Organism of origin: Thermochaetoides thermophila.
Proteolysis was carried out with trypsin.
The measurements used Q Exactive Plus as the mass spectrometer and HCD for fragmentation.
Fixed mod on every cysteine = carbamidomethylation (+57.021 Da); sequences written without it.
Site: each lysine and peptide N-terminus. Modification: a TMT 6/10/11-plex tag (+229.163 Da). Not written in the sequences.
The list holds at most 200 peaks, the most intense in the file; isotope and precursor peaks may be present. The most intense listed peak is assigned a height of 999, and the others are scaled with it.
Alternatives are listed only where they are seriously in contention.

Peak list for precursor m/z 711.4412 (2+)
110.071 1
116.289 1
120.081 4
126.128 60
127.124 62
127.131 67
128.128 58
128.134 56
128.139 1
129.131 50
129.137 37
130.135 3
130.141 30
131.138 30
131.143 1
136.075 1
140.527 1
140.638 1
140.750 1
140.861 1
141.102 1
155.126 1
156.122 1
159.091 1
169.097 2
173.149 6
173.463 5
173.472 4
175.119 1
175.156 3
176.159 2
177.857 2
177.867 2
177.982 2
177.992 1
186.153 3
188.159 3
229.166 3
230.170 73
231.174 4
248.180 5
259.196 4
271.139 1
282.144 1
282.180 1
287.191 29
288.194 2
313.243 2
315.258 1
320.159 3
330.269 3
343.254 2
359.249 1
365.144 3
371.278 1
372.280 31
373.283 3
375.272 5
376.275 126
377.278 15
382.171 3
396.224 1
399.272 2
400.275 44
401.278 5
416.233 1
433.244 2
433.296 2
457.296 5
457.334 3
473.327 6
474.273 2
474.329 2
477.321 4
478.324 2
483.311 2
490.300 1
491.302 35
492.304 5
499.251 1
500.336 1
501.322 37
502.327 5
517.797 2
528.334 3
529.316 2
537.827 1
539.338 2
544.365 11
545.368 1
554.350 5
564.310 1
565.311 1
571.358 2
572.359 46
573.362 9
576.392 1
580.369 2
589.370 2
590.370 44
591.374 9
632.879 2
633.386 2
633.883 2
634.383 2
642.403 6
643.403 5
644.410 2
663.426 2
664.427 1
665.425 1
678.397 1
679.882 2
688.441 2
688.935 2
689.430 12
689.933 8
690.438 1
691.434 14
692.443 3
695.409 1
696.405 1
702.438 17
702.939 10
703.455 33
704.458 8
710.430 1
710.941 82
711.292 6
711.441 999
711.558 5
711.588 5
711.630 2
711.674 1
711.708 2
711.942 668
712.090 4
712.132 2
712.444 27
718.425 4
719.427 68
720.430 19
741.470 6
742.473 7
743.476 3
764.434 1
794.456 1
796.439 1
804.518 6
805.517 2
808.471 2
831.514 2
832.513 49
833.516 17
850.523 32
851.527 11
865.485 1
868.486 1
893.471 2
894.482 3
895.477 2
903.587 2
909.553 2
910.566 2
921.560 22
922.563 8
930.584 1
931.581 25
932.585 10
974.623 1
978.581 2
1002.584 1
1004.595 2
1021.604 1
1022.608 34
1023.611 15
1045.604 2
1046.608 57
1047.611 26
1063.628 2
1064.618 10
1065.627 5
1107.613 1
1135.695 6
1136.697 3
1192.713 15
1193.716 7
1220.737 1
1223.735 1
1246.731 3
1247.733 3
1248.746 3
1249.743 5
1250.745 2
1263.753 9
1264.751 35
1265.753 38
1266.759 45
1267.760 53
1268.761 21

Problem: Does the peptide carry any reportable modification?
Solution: None.

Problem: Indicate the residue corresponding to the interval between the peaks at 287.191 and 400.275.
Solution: Gap 113.084: leucine or isoleucine (L/I), residue mass 113.084.

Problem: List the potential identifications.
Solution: GITAFIVDK
ID confidence: almost certain
Other candidates: none

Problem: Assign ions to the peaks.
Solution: 711.44 precursor(2+), 376.28 y1, 230.17 cleaved tag, 719.43 b5, 127.13 reporter ion, 127.12 reporter ion, 126.13 reporter ion, 128.13 reporter ion, 1046.61 b8, 128.13 reporter ion, 129.13 reporter ion, 832.51 b6, 572.36 b4, 590.37 y3, 400.28 b2, 129.14 reporter ion, 501.32 b3, 491.30 y2, 1022.61 y7, 703.46 y4, 850.52 y5, 372.28 a2, 130.14 reporter ion, 131.14 reporter ion, 287.19 b1, 1047.61 b8 M+1, 931.58 b7, 921.56 y6, 720.43 b5 M+1, 702.44 precursor-H2O(2+), 833.52 b6 M+1, 1023.61 y7 M+1, 377.28 y1 M+1, 691.43 a5, 544.37 a4, 851.53 y5 M+1, 932.59 b7 M+1, 702.94 precursor-H2O(2+) M+1, 591.37 y3 M+1, 573.36 b4 M+1, 704.46 y4 M+1, 922.56 y6 M+1, 804.52 a6, 473.33 a3, 1135.70 y8, 554.35 b4-H2O, 502.33 b3 M+1, 492.30 y2 M+1, 401.28 b2 M+1, 231.17 cleaved tag M+1, 259.20 a1, 120.08 imm(F), 130.14 reporter ion, 1136.70 y8 M+1, 373.28 a2 M+1, 692.44 a5 M+1, 320.16 TAF internal, 433.24 ITAF internal, 288.19 b1 M+1, 805.52 a6 M+1, 474.33 a3 M+1, 474.27 y2-NH3, 903.59 a7, 483.31 b3-H2O, 1004.60 y7-H2O, 545.37 a4 M+1, 359.25 y1-NH3, 128.14 reporter ion, 131.14 reporter ion

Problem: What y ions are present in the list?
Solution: y1, y2, y3, y4, y5, y6, y7 and y8.

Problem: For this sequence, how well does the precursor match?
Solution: The computed m/z is 711.4420; the error is therefore -1.2 ppm.

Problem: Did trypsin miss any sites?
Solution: No, none.